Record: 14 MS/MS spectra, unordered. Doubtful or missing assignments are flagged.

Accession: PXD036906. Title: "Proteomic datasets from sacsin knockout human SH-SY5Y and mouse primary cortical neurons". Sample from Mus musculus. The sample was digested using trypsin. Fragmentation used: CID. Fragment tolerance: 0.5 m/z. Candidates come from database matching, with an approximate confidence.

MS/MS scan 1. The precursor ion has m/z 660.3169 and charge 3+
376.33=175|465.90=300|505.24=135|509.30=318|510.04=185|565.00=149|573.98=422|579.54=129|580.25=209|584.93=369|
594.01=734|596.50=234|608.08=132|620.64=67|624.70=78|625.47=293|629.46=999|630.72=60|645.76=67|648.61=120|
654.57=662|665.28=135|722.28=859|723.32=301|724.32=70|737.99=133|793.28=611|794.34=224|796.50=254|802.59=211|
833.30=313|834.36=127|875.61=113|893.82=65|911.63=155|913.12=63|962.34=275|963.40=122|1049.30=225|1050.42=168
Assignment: (+229.16)-TC(+57.02)VAD(+57.02)ESHAGC(+57.02)EK(+229.16) - 0.65 / something unlisted - 0.35
Peak identities: 376.33 -> y(1); 505.24 -> y(2); 665.28 -> y(3); 722.28 -> y(4); 793.28 -> y(5); 465.90 -> y(6)²⁺; 509.30 -> y(7)²⁺; 573.98 -> y(8)²⁺; 833.30 -> b(5); 962.34 -> b(6); 1049.30 -> b(7); 594.01 -> b(8)²⁺; 629.46 -> b(9)²⁺; 737.99 -> b(11)²⁺; 802.59 -> b(12)²⁺; 648.61 -> b(10)-H2O²⁺; 654.57 -> p-H2O³⁺; 723.32 -> y(4) iso1; 794.34 -> y(5) iso1; 834.36 -> b(5) iso1; 963.40 -> b(6) iso1; 1050.42 -> b(7) iso1

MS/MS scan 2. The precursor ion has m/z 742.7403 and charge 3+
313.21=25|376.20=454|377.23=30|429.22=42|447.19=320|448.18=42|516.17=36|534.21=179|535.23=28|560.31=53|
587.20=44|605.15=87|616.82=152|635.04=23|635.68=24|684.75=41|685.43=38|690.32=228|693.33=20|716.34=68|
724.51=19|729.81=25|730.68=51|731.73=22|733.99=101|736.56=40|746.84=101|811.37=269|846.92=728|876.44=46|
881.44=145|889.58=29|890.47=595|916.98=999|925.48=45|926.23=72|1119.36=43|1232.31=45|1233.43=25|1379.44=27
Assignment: (+229.16)-QFAEEN(+0.98)GLLFLEASAK(+229.16) - 0.95
Peak identities: 376.20 -> y(1); 447.19 -> y(2); 534.21 -> y(3); 605.15 -> y(4); 733.99 -> y(5); 1119.36 -> b(8); 560.31 -> b(8)²⁺; 1232.31 -> b(9); 616.82 -> b(9)²⁺; 1379.44 -> b(10); 690.32 -> b(10)²⁺; 746.84 -> b(11)²⁺; 811.37 -> b(12)²⁺; 846.92 -> b(13)²⁺; 890.47 -> b(14)²⁺; 429.22 -> y(2)-H2O; 516.17 -> y(3)-H2O; 587.20 -> y(4)-H2O; 716.34 -> y(5)-H2O; 881.44 -> b(14)-H2O²⁺; 916.98 -> b(15)-H2O²⁺; 377.23 -> y(1) iso1; 448.18 -> y(2) iso1; 535.23 -> y(3) iso1; 1233.43 -> b(9) iso1

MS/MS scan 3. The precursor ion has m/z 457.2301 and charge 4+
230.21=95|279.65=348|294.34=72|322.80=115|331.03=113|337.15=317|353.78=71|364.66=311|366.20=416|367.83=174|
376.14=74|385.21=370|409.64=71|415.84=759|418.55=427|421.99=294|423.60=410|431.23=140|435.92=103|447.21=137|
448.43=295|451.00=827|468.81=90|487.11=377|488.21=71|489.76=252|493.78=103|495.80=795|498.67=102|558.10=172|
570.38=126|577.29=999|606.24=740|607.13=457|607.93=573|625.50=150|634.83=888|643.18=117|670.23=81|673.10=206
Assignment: (+229.16)-EQADYC(+57.02)VSHMK(+229.16) - 0.99
Peak identities: 376.14 -> y(1); 322.80 -> y(3)²⁺; 366.20 -> y(4)²⁺; 415.84 -> y(5)²⁺; 495.80 -> y(6)²⁺; 577.29 -> y(7)²⁺; 385.21 -> y(7)³⁺; 634.83 -> y(8)²⁺; 423.60 -> y(8)³⁺; 670.23 -> y(9)²⁺; 447.21 -> y(9)³⁺; 487.11 -> b(2); 558.10 -> b(3); 673.10 -> b(4); 418.55 -> b(5)²⁺; 498.67 -> b(6)²⁺; 409.64 -> b(5)-H2O²⁺; 331.03 -> a(1) or y(6)³⁺; 489.76 -> b(6)-H2O²⁺ or y(10)³⁺; 488.21 -> b(2) iso1

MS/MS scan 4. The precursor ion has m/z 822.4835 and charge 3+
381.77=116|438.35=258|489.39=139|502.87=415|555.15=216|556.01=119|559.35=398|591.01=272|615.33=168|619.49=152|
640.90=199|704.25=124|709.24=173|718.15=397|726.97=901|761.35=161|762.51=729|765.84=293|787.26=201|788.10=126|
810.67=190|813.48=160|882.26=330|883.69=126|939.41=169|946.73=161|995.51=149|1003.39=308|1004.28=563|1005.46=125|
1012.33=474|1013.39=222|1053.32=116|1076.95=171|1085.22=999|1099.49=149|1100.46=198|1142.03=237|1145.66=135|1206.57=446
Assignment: (+229.16)-SILLGLLLGAGQSPQPDSSLIR isolated at M+1 - 0.60 / something unlisted - 0.40
Peak identities: 787.26 -> y(7); 1012.33 -> y(9); 1099.49 -> y(10); 939.41 -> b(7); 619.49 -> b(11)²⁺; 726.97 -> b(13)²⁺; 1145.66 -> b(21)²⁺; 788.10 -> y(7) iso1; 1013.39 -> y(9) iso1

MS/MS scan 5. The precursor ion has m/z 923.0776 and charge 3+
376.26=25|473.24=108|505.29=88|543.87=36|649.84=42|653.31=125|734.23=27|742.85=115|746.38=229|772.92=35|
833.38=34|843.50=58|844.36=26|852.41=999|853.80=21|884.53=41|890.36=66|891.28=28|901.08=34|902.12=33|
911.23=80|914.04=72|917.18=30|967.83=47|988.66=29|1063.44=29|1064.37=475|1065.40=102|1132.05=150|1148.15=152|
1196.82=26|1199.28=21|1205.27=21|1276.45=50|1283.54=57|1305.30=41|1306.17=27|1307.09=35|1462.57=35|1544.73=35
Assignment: (+229.16)-QDGSSSASDPDADYSAEVNDEK(+229.16) with a sodium ion in place of a proton (+21.982 Da) (unlocalised) - 0.40 / something unlisted - 0.60
Peak identities: 376.26 -> y(1); 505.29 -> y(2); 734.23 -> y(4); 833.38 -> y(5); 653.31 -> y(9)²⁺; 746.38 -> y(11)²⁺; 852.41 -> y(13)²⁺; 1148.15 -> y(20)²⁺; 473.24 -> b(2); 1064.37 -> b(9); 1276.45 -> b(11); 1462.57 -> b(13); 967.83 -> b(17)²⁺; 1132.05 -> b(20)²⁺; 843.50 -> y(13)-H2O²⁺; 917.18 -> p-H2O³⁺; 1065.40 -> b(9) iso1

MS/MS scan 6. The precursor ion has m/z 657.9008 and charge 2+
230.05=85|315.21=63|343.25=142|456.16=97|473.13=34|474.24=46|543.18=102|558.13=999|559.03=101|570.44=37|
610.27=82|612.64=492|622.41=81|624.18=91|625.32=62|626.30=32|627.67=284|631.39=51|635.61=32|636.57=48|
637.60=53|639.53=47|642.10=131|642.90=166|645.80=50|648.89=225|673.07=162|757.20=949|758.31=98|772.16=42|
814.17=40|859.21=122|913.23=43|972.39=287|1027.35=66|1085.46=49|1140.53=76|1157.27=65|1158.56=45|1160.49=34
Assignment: (+229.16)-ILSVN(+0.98)GVNLR - 0.99
Peak identities: 558.13 -> y(5); 673.07 -> y(6); 772.16 -> y(7); 859.21 -> y(8); 972.39 -> y(9); 343.25 -> b(1); 456.16 -> b(2); 543.18 -> b(3); 642.10 -> b(4); 757.20 -> b(5); 814.17 -> b(6); 913.23 -> b(7); 1027.35 -> b(8); 1140.53 -> b(9); 624.18 -> b(4)-H2O; 315.21 -> a(1); 648.89 -> p-H2O²⁺; 559.03 -> y(5) iso1; 758.31 -> b(5) iso1

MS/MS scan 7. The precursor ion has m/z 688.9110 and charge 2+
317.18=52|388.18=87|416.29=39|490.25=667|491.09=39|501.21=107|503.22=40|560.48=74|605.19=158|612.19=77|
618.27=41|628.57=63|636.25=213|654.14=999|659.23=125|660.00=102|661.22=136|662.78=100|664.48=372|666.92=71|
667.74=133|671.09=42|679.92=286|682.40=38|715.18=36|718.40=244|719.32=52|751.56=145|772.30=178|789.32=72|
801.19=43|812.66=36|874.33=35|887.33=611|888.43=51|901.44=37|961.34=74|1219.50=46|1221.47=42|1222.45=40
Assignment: (+229.16)-SVSGVLN(+0.98)GGK(+229.16) - 0.99
Peak identities: 490.25 -> y(3); 605.19 -> y(4); 718.40 -> y(5); 874.33 -> y(7); 961.34 -> y(8); 317.18 -> b(1); 503.22 -> b(3); 659.23 -> b(5); 772.30 -> b(6); 887.33 -> b(7); 388.18 -> a(2); 679.92 -> p-H2O²⁺; 491.09 -> y(3) iso1; 719.32 -> y(5) iso1; 888.43 -> b(7) iso1

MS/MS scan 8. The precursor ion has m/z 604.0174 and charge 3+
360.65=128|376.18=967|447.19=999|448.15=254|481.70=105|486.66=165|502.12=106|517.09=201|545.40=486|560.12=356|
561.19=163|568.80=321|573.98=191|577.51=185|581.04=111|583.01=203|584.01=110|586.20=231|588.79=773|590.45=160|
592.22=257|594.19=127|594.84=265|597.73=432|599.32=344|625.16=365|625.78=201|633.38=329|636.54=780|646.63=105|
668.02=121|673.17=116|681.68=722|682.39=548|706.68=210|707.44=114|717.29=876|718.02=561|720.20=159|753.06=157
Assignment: (+229.16)-VYLLENGAC(+57.02)IAK(+229.16) isolated at M+1 - 0.80 / (+229.16)-AYLLENGVC(+57.02)IAK(+229.16) isolated at M+1 - 0.20
The fragments do not clearly separate these candidates.
Peak identities, assuming the first: 376.18 -> y(1); 447.19 -> y(2); 560.12 -> y(3); 720.20 -> y(4); 545.40 -> b(8)²⁺; 625.16 -> b(9)²⁺; 681.68 -> b(10)²⁺; 717.29 -> b(11)²⁺; 481.70 -> y(7)²⁺ or b(6)²⁺; 597.73 -> p-H2O³⁺; 448.15 -> y(2) iso1; 561.19 -> y(3) iso1

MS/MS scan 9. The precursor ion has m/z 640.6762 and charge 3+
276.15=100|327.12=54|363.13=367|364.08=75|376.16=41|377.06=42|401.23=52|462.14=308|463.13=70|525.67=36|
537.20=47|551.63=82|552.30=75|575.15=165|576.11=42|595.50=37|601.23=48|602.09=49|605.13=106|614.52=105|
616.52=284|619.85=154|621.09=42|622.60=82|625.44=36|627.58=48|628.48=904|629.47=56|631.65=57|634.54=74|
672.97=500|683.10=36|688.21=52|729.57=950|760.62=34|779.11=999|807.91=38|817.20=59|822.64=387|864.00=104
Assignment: (+229.16)-QQMLDQEELLVSTR isolated at M+1 - 0.90
Peak identities: 276.15 -> y(2); 363.13 -> y(3); 462.14 -> y(4); 575.15 -> y(5); 688.21 -> y(6); 595.50 -> y(10)²⁺; 551.63 -> b(7)²⁺; 616.52 -> b(8)²⁺; 672.97 -> b(9)²⁺; 729.57 -> b(10)²⁺; 779.11 -> b(11)²⁺; 822.64 -> b(12)²⁺; 864.00 -> b(13)-H2O²⁺; 364.08 -> y(3) iso1; 463.13 -> y(4) iso1; 576.11 -> y(5) iso1

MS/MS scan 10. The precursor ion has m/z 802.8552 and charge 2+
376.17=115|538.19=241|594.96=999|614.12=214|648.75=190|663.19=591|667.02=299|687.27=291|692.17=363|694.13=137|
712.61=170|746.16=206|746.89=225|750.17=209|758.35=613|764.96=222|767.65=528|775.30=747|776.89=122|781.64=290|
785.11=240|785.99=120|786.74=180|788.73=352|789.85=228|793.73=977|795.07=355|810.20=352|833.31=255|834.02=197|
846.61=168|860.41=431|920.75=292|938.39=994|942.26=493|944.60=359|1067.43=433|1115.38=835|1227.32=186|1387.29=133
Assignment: (+229.16)-YNGVFQEC(+57.02)C(+57.02)QA - 0.99
Peak identities: 538.19 -> y(4); 667.02 -> y(5); 795.07 -> y(6); 942.26 -> y(7); 663.19 -> b(4); 810.20 -> b(5); 938.39 -> b(6); 1067.43 -> b(7); 1227.32 -> b(8); 1387.29 -> b(9); 793.73 -> p-H2O²⁺

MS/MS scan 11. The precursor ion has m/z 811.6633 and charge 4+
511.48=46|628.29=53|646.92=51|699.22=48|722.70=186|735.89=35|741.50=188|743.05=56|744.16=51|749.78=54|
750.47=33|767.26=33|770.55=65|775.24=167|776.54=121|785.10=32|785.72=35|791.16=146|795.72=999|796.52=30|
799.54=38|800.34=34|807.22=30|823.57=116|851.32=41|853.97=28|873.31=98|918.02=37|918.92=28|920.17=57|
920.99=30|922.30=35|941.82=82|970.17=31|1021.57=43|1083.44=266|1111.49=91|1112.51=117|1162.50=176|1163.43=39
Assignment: (+229.16)-M(+15.99)LEMGITGPEGHVLSRPEELEAEAVFR isolated at M+1 - 0.80 / something unlisted - 0.20
Peak identities: 823.57 -> y(14)²⁺; 873.31 -> y(15)²⁺; 970.17 -> y(17)²⁺; 1083.44 -> y(19)²⁺; 722.70 -> y(19)³⁺; 1111.49 -> y(20)²⁺; 741.50 -> y(20)³⁺; 1162.50 -> y(21)²⁺; 775.24 -> y(21)³⁺; 750.47 -> b(4); 1021.57 -> b(7); 799.54 -> b(13)²⁺; 941.82 -> y(16)²⁺ or b(24)³⁺

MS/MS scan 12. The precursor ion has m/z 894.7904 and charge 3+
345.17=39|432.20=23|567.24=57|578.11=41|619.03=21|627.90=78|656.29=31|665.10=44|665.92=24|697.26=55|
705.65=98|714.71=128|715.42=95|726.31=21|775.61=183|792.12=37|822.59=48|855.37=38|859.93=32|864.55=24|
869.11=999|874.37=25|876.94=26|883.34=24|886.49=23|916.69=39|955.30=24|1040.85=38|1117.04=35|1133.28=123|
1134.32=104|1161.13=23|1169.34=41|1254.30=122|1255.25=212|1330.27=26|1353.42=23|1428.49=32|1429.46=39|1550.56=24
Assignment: (+229.16)-QGYPANN(+0.98)GTPVVPTTYSSSVSGIR - 0.75 / (+229.16)-QGYPAN(+0.98)NGTPVVPTTYSSSVSGIR - 0.15 / something unlisted - 0.10
The peaks do not settle the modification site.
Peak identities, assuming the first: 345.17 -> y(3); 432.20 -> y(4); 792.12 -> y(8); 955.30 -> y(9); 627.90 -> y(12)²⁺; 1353.42 -> y(13); 775.61 -> y(15)²⁺; 578.11 -> b(3); 1133.28 -> b(9); 1428.49 -> b(12); 714.71 -> b(12)²⁺; 864.55 -> b(15)²⁺; 1169.34 -> b(21)²⁺; 705.65 -> b(12)-H2O²⁺; 855.37 -> b(15)-H2O²⁺; 1117.04 -> b(20)-H2O²⁺; 1254.30 -> y(12) or b(23)²⁺

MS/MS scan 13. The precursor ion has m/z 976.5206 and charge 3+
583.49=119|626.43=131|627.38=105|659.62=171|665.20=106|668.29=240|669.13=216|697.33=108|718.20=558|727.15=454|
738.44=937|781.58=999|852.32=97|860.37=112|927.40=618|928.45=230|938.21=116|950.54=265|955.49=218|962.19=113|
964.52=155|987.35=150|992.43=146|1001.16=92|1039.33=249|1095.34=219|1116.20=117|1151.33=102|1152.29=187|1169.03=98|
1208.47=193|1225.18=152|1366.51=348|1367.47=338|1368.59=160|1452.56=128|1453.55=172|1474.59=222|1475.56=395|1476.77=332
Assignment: (+229.16)-VALLAC(+57.02)FC(+57.02)SDPELASHPQVLNK(+229.16) - 0.80 / something unlisted - 0.20
Peak identities: 927.40 -> y(6); 781.58 -> y(12)²⁺; 1116.20 -> y(17)²⁺; 1208.47 -> y(19)²⁺; 626.43 -> b(4); 697.33 -> b(5); 1366.51 -> b(10); 1001.16 -> b(16)²⁺; 928.45 -> y(6) iso1; 1367.47 -> b(10) iso1

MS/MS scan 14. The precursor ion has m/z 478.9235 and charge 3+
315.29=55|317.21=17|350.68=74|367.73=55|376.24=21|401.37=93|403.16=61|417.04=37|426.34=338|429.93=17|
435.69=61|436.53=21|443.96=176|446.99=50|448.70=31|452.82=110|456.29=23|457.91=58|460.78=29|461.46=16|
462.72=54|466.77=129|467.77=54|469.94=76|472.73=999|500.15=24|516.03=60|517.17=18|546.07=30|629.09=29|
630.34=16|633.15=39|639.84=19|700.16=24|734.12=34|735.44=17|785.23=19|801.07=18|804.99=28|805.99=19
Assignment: (+229.16)-TNAIATSENQR isolated at M+1 - 0.98
Peak identities: 546.07 -> y(4); 633.15 -> y(5); 734.12 -> y(6); 367.73 -> y(6)²⁺; 403.16 -> y(7)²⁺; 516.03 -> b(3); 629.09 -> b(4); 700.16 -> b(5); 350.68 -> b(5)²⁺; 401.37 -> b(6)²⁺; 472.73 -> p-H2O³⁺; 517.17 -> b(3) iso1